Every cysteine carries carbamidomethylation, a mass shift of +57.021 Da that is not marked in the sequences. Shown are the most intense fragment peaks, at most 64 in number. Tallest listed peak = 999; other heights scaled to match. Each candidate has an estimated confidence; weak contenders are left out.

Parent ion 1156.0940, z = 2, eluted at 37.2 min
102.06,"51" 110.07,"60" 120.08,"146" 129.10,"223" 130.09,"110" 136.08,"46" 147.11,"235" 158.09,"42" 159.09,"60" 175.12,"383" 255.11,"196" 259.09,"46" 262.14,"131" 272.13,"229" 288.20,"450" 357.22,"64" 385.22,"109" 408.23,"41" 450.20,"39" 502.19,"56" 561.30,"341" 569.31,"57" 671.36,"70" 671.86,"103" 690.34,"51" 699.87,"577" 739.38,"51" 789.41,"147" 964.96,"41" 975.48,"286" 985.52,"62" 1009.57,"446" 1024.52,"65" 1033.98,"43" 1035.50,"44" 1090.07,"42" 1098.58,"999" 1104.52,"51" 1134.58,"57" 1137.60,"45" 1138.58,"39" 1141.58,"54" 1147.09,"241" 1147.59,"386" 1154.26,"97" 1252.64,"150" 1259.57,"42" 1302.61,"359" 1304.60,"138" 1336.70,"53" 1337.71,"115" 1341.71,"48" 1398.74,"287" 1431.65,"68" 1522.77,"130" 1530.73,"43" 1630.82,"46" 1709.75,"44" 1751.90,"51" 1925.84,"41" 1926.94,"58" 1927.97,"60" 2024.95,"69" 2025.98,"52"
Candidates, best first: {"DRLPSIVVEPTEGEVESGELR": "99%"}
Molecular formula: C98H163N27O37
Calculated monoisotopic mass: 2310.1703 Da
Source protein: Protein LBH (LBH, Q53QV2)
Protein's organism: Homo sapiens
Annotated peaks: {"1098.58": "y20^2", "288.20": "y2", "1009.57": "b9", "1147.59": "parent-NH3^2", "175.12": "y1", "1302.61": "y12", "561.30": "y5", "975.48": "y9", "1147.09": "parent-H2O^2", "272.13": "b2", "255.11": "b2-NH3", "789.41": "y7", "1522.77": "b14", "385.22": "b3", "1431.65": "y13", "357.22": "a3", "1926.94": "y18", "569.31": "b5", "1336.70": "b12", "102.06": "imm(E)", "1104.52": "y10", "690.34": "y6", "1530.73": "y14", "158.09": "y1-NH3", "1090.07": "y20-NH3^2"}

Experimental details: Sample origin: Homo sapiens. Conditions of this sample: run type: fraction series; strain: MHCC97H; material: cells; health: hepatocellular carcinoma; method: Q Exactive, data-dependent LC-MS/MS. Fragmentation was carried out by HCD.